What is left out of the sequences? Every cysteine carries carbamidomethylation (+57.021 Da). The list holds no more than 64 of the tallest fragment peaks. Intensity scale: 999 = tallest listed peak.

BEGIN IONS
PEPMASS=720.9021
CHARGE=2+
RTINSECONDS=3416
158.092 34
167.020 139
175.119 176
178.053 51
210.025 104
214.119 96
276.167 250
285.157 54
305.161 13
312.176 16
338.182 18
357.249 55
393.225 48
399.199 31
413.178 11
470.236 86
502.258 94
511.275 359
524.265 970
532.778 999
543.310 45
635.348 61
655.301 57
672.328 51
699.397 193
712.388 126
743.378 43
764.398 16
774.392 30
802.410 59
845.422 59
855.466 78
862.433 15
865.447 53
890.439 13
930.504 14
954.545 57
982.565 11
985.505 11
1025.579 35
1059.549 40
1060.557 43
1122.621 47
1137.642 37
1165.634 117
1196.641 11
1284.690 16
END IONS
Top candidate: [Carbamyl]-VAANAVITRPETR - fairly high, 90%
Mods: carbamylation on the N-terminus; Error: +3.6 ppm; Share of listed intensity explained: 26%; Bond coverage: 7 of 12; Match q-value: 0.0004; Organism: Salmo salar; Observed mass: 1439.790 Da; Order taken from the database: V1-A2, V6-R9, P10-E11
Explained peaks:
158.092,y1-NH3+
175.119,y1+
214.119,b2+
276.167,y2+
285.157,b3+
399.199,b4+
470.236,b5+
502.258,y4+
712.388,precursor-NH3++
855.466,y7-NH3+
954.545,y8-NH3+
1025.579,y9-NH3+
1137.642,a11+
1165.634,b11+

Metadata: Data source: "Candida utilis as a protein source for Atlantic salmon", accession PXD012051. The sample analysed here came from Salmo salar. Conditions of this sample: material: blood plasma. Proteins were proteolysed with trypsin. Data acquired on Q Exactive.